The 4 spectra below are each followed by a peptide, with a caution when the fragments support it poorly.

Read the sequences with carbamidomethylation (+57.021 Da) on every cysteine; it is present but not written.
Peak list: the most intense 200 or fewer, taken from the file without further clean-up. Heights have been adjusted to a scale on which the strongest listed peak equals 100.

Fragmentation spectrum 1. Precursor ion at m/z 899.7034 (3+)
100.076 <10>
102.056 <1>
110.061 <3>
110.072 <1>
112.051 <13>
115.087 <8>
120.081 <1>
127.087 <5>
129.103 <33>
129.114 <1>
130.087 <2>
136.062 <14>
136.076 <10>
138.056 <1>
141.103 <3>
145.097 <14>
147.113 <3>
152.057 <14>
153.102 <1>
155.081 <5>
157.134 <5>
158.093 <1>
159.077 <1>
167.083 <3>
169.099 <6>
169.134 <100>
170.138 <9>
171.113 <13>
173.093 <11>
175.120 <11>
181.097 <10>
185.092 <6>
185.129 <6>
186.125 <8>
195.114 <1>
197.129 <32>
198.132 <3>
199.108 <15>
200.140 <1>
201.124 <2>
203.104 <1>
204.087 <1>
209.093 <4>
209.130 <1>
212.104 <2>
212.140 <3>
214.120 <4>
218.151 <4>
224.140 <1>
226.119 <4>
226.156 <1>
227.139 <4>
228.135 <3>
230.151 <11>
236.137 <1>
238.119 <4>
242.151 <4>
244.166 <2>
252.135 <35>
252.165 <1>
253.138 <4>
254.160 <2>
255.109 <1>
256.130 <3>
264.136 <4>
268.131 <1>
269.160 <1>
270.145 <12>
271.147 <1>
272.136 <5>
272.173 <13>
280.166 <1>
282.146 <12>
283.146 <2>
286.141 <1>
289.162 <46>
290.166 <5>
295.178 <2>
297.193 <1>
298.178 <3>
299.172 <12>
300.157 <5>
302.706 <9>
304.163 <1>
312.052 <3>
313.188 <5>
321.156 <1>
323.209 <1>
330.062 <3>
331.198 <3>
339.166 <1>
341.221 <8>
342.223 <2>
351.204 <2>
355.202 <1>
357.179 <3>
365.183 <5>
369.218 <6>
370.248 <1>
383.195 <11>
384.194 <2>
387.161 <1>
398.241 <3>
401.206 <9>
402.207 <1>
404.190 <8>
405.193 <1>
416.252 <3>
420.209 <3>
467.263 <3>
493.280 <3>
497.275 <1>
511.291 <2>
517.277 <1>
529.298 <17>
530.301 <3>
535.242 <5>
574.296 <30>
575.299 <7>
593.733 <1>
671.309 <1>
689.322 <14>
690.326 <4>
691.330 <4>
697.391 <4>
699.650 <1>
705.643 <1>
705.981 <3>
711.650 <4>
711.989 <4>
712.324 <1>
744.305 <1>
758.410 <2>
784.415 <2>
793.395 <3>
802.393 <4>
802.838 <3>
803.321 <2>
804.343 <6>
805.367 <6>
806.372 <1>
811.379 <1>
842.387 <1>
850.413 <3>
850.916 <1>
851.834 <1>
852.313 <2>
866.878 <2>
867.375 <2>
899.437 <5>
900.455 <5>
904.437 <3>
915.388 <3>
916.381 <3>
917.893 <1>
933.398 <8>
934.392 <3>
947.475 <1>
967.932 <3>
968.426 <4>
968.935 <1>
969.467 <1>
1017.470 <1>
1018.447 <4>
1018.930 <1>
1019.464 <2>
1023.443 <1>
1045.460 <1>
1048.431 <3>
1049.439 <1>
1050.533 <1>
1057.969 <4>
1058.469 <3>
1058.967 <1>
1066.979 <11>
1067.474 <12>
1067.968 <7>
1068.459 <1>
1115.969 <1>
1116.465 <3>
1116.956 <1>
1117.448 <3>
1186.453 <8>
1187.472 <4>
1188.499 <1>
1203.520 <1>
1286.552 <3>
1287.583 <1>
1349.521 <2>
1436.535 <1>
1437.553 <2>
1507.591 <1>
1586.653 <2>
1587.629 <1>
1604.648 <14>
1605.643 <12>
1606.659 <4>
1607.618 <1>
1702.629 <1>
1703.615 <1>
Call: ATPVPTTTKPAS[+79.9663]YSS[+79.9663]DEDDGIDNR (0.20); ATPVPTTTKPASYS[+79.9663]S[+79.9663]DEDDGIDNR (0.20); ATPVPTTTKPAS[+79.9663]YS[+79.9663]SDEDDGIDNR (0.20); something unlisted (0.40)
Interpreted peaks for the first candidate: 102.056 -> immonium E | 129.114 -> immonium R | 136.076 -> immonium Y | 145.097 -> a2+ | 155.081 -> b2-H2O+ | 158.093 -> y1-NH3+ | 173.093 -> b2+ | 175.120 -> y1+ | 242.151 -> a3+ | 252.135 -> b3-H2O+ | 253.138 -> b3-H2O+ iso1 | 270.145 -> b3+ | 271.147 -> y2-H2O+ | 272.136 -> y2-NH3+ | 280.166 -> int. TPV-H2O | 282.146 -> int. PTT-H2O | 283.146 -> int. PTT-H2O iso1 | 286.141 -> int. DGI | 289.162 -> y2+ | 290.166 -> y2+ iso1 | 297.193 -> int. KPA | 298.178 -> int. TPV | 300.157 -> int. PTT | 313.188 -> int. TTK-H2O | 331.198 -> int. TTK | 341.221 -> a4+ | 342.223 -> a4+ iso1 | 351.204 -> b4-H2O+ | 369.218 -> b4+ | 387.161 -> y3-NH3+ | 398.241 -> int. TKPA | 401.206 -> int. PTTT | 402.207 -> int. PTTT iso1 | 404.190 -> y3+ | 405.193 -> y3+ iso1 | 517.277 -> y4+ | 529.298 -> int. PTTTK | 530.301 -> int. PTTTK iso1 | 574.296 -> y5+ | 575.299 -> y5+ iso1 | 671.309 -> y6-H2O+ | 689.322 -> y6+ | 690.326 -> y6+ iso1 | 804.343 -> y7+ | 915.388 -> y8-H2O+ | 916.381 -> y8-H2O+ iso1 | 933.398 -> y8+ | 934.392 -> y8+ iso1 | 1048.431 -> y9+ | 1049.439 -> y9+ iso1 | 1115.969 -> y20-H3PO4++ | 1116.465 -> y20-H3PO4++ iso1 | 1116.956 -> y20-H3PO4++ iso2 | 1117.448 -> y10-H3PO4+ | 1702.629 -> y15-H3PO4+ | 1703.615 -> y15-H3PO4+ iso1

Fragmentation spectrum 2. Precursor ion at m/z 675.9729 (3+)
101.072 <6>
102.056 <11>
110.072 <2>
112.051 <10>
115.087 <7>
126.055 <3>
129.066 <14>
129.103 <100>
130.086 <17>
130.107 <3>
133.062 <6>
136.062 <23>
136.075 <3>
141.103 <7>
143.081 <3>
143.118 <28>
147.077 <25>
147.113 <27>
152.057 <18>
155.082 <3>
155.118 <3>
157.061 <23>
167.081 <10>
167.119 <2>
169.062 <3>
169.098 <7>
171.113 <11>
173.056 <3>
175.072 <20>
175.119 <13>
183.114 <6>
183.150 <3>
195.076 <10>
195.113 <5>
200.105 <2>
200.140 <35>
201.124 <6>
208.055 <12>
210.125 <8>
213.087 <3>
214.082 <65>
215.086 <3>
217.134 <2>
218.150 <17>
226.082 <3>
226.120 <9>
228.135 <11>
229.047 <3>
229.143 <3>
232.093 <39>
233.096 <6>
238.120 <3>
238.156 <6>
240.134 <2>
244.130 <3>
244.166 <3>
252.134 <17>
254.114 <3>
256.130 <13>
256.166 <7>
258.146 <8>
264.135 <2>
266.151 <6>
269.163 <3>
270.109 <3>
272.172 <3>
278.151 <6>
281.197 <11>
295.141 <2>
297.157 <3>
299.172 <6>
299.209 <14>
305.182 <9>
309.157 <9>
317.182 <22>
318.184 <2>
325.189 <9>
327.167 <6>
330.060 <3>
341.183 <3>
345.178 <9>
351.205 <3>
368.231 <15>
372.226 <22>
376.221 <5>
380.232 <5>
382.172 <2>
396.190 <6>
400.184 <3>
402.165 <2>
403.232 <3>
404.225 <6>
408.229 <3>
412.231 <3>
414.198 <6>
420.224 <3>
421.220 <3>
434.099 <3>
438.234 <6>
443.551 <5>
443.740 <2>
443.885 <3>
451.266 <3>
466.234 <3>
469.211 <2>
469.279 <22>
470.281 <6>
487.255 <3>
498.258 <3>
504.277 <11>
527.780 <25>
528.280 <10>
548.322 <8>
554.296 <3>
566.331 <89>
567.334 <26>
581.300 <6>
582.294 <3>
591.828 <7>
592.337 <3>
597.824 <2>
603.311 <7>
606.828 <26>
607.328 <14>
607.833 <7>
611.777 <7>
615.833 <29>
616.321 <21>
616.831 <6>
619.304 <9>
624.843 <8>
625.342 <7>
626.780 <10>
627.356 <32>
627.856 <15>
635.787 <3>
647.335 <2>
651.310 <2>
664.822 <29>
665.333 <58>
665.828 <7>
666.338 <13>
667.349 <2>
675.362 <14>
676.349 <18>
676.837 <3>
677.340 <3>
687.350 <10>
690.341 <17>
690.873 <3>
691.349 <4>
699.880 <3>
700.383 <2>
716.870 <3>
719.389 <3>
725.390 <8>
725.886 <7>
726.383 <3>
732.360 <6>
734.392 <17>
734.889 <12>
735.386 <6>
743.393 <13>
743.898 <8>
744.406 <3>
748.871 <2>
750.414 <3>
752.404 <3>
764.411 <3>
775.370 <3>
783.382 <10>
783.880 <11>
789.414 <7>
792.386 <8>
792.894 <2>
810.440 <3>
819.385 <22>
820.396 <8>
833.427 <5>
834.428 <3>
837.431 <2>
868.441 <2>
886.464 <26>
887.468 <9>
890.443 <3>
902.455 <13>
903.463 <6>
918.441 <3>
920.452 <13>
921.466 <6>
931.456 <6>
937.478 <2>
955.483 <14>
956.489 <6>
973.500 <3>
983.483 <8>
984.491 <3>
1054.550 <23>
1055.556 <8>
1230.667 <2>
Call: SSGLSS[+79.9663]VPASRPSS[+79.9663]PPPGAK (0.40); SSGLSS[+79.9663]VPASRPS[+79.9663]SPPPGAK (0.15); SSGLS[+79.9663]SVPASRPSS[+79.9663]PPPGAK (0.10); SSGLSS[+79.9663]VPAS[+79.9663]RPSSPPPGAK (0.10); something unlisted (0.25)
Interpreted peaks for the first candidate: 129.103 -> y1-H2O+ | 130.086 -> y1-NH3+ | 130.107 -> y1-H2O+ iso1 | 147.077 -> a2+ | 147.113 -> y1+ | 157.061 -> b2-H2O+ | 175.072 -> b2+ | 200.140 -> y2-H2O+ | 201.124 -> y2-NH3+ | 214.082 -> b3-H2O+ | 215.086 -> b3-H2O+ iso1 | 218.150 -> y2+ | 226.120 -> int. PGA | 232.093 -> b3+ | 233.096 -> b3+ iso1 | 238.120 -> int. PAS-H2O | 252.134 -> int. PPG | 256.130 -> int. PAS | 258.146 -> y3-NH3+ | 317.182 -> a4+ | 318.184 -> a4+ iso1 | 327.167 -> b4-H2O+ | 345.178 -> b4+ | 372.226 -> y4+ | 412.231 -> int. PASR | 414.198 -> b5-H2O+ | 420.224 -> int. PPPGA | 469.279 -> y5+ | 470.281 -> y5+ iso1 | 566.331 -> y6+ | 567.334 -> y6+ iso1 | 615.833 -> y13-H3PO4++ | 664.822 -> y13++ | 748.871 -> y15-H3PO4++ | 792.386 -> y16-H3PO4++ | 792.894 -> y16-H3PO4++ iso1 | 1230.667 -> y13-H3PO4+

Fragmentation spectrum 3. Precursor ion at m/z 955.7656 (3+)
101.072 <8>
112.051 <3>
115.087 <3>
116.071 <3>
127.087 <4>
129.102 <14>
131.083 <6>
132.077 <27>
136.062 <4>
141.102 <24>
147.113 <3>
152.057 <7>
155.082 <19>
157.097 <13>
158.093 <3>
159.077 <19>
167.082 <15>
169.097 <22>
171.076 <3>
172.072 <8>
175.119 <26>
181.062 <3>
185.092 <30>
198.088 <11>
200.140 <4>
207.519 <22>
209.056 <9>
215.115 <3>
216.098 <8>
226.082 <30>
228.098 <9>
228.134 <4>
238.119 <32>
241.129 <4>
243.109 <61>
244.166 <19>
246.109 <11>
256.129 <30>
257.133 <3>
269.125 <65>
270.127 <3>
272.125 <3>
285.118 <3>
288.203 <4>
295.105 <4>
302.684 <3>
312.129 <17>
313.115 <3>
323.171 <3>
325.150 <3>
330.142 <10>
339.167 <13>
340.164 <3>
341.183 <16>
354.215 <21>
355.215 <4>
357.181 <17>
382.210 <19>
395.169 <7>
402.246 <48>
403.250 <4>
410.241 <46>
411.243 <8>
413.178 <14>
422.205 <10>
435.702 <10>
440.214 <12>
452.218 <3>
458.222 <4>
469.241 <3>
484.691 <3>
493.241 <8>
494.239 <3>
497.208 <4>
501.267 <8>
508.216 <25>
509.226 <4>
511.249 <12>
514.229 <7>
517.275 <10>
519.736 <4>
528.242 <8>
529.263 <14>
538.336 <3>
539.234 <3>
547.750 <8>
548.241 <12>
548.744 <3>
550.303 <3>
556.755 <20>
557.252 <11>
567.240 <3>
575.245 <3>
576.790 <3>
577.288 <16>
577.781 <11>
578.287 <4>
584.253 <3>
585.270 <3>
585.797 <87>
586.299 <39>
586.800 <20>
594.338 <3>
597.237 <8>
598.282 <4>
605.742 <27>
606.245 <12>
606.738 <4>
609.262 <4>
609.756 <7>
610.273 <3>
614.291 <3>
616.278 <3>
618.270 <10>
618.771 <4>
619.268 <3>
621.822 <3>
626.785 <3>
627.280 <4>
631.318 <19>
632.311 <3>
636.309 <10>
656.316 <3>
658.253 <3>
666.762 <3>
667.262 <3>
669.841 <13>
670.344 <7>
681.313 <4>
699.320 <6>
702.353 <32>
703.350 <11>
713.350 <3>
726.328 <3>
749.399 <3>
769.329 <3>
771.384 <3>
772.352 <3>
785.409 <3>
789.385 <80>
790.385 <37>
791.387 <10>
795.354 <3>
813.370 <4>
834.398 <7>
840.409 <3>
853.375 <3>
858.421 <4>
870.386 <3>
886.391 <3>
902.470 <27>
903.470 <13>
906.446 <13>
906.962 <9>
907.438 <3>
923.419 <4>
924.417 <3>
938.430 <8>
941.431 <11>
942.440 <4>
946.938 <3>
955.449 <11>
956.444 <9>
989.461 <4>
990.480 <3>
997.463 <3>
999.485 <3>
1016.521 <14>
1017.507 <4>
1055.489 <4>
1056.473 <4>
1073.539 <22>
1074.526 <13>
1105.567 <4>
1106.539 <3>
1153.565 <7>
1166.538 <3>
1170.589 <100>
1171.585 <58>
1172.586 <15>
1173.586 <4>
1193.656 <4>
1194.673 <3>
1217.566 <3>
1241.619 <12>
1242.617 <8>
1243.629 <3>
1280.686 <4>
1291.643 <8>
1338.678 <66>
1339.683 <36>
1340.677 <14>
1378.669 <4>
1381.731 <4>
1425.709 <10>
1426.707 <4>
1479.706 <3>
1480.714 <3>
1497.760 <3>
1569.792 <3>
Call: unidentified

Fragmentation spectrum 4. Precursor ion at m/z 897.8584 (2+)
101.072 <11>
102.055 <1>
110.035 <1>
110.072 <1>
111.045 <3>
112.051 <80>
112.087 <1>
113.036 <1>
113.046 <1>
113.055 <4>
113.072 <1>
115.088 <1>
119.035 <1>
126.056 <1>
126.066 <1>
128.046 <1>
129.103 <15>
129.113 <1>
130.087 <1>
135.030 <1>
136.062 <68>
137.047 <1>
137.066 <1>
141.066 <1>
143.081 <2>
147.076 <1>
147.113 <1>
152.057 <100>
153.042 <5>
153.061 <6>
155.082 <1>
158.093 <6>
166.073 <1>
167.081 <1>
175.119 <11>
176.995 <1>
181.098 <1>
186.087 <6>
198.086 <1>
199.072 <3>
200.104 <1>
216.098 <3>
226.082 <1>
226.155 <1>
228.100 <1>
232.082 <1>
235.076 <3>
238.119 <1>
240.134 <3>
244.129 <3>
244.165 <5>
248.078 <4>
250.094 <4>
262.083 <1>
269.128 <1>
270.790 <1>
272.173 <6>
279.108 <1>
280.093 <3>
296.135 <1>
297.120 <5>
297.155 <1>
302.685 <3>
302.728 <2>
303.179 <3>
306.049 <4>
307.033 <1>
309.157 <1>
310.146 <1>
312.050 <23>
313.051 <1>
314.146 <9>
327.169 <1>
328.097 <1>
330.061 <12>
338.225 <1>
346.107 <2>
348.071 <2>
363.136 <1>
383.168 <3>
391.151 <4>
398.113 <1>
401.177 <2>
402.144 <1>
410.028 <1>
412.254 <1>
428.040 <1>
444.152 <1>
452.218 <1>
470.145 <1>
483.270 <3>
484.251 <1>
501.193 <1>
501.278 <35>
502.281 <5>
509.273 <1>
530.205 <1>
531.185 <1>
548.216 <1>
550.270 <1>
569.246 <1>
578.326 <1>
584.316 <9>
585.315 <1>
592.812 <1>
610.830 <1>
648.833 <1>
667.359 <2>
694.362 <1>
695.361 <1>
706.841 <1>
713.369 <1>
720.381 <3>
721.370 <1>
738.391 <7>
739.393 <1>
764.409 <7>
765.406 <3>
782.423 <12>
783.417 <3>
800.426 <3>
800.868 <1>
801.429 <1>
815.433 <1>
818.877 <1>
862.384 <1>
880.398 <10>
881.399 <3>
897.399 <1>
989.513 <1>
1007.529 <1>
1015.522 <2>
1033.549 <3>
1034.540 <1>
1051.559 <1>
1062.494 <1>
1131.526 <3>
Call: NAQSM[+15.9949]SS[+79.9663]LPTT[+79.9663]PTQR (0.50); NAQSM[+15.9949]S[+79.9663]SLPTT[+79.9663]PTQR (0.45)
Interpreted peaks for the first candidate: 101.072 -> immonium Q | 112.087 -> immonium R-NH3 | 129.113 -> immonium R | 158.093 -> a2+ | 175.119 -> y1+ | 186.087 -> b2+ | 296.135 -> b3-H2O+ | 297.120 -> b3-NH3+ | 303.179 -> y2+ | 309.157 -> int. PTQ-H2O | 314.146 -> b3+ | 327.169 -> int. PTQ | 363.136 -> int. QSM[+15.9949] | 383.168 -> b4-H2O+ | 401.177 -> b4+ | 483.270 -> y4-H2O+ | 484.251 -> y4-NH3+ | 501.278 -> y4+ | 502.281 -> y4+ iso1 | 530.205 -> b5-H2O+ | 531.185 -> b5-NH3+ | 548.216 -> b5+ | 584.316 -> y5-H3PO4+ | 585.315 -> y5-H3PO4+ iso1 | 782.423 -> y7-H3PO4+ | 783.417 -> y7-H3PO4+ iso1 | 862.384 -> y7-H2O+ | 880.398 -> y7+ | 881.399 -> y7+ iso1 | 1062.494 -> y9-H3PO4+

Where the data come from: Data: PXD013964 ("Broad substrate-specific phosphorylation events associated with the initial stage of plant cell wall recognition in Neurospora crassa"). Sample from Neurospora crassa. The measurements were made on Q Exactive.